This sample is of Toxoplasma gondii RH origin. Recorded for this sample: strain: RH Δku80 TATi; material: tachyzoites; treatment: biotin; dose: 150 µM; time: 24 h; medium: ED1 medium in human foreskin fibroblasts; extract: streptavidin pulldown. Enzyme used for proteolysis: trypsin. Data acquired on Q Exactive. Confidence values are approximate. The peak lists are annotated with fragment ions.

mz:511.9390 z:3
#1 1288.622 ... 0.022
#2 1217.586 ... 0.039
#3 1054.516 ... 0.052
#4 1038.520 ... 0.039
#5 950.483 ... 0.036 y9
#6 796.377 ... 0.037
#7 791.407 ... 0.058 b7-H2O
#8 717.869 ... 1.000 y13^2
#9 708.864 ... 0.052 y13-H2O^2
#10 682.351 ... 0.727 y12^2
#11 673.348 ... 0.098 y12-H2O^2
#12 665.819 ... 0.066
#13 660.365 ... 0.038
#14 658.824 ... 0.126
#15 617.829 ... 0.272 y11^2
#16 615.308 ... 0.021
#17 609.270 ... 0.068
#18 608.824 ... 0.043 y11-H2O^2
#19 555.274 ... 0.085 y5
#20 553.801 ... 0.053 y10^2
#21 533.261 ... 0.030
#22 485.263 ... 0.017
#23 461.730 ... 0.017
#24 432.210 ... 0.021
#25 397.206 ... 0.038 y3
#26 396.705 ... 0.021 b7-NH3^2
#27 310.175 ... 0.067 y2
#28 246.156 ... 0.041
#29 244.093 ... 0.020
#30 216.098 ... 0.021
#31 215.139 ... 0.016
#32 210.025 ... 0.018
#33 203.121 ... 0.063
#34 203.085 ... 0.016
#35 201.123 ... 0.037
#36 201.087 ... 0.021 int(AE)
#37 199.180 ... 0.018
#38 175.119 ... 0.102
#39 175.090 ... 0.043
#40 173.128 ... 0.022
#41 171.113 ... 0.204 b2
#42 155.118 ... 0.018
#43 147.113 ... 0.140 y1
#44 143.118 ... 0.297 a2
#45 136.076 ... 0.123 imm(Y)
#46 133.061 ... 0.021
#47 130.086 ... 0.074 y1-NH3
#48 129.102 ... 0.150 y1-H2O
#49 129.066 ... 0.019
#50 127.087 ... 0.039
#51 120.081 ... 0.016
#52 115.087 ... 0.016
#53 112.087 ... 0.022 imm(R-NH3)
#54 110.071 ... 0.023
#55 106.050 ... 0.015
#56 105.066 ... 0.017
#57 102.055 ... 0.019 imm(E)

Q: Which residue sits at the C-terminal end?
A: Residue: lysine (K).

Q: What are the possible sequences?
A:
#1 VAEQRPQAVSASYK	very strong, 99%

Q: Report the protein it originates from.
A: Putative signal recognition particle domain protein (BN1205_061170, B9Q734), residues 926 to 939.

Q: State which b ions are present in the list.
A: b2.

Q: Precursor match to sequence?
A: Taking 511.9388 as the calculated m/z, the error equals +0.3 ppm.